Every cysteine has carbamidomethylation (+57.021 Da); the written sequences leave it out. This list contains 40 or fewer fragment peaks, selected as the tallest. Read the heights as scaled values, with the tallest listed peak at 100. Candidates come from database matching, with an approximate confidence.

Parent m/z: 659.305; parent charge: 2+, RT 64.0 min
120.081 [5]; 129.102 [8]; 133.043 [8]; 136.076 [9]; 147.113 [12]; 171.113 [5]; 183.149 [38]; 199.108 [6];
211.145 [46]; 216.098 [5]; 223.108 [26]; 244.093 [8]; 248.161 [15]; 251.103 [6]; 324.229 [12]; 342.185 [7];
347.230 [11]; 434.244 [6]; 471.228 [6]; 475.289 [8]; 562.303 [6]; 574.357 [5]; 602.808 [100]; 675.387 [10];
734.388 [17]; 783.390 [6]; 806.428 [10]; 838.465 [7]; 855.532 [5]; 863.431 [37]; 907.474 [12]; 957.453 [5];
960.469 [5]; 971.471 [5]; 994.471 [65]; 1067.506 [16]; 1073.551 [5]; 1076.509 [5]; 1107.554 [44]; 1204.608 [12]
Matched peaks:
  147.113 y1
  434.244 y4
  562.303 y5
  675.387 y6
  806.428 y7
  907.474 y8
  1067.506 y9
  251.103 b2
  129.102 y1-H2O
  223.108 a2
  133.043 C(cam) immonium
  136.076 Y immonium
Candidates, best first:
1) SYCTMIQGMVK: near certain, 99%
Mods: only the fixed ones | Formula: C55H92N14O17S3 | Organism: Cricetulus griseus | Neutral mass: 1316.595 Da | Order not fixed by the main ion series: S1-Y2, G8-V10
Probable co-eluting peptide: LPLMECVQVTK [z=2] - b2 211.145, y2 248.161, b3 324.229, y3 347.230, y4 475.289, y5 574.357, y6 734.388, y7 863.431, b8 971.471, y8 994.471, y9 1107.554, y10 1204.608

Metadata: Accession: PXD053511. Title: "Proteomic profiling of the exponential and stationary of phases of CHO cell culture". The sample was obtained from Cricetulus griseus. The sample: strain: CHO-K1GS (non-antibody producing); material: cell pellet; medium: CD FortiCHO with 4 mM L-glutamine; treatment: cycloheximide before harvest; dose: 100 µg/ml for 5 min; time: 96 h (exponential phase). Protease used: trypsin. The peptide ions were fragmented by HCD; the mass spectrometer was Orbitrap Eclipse.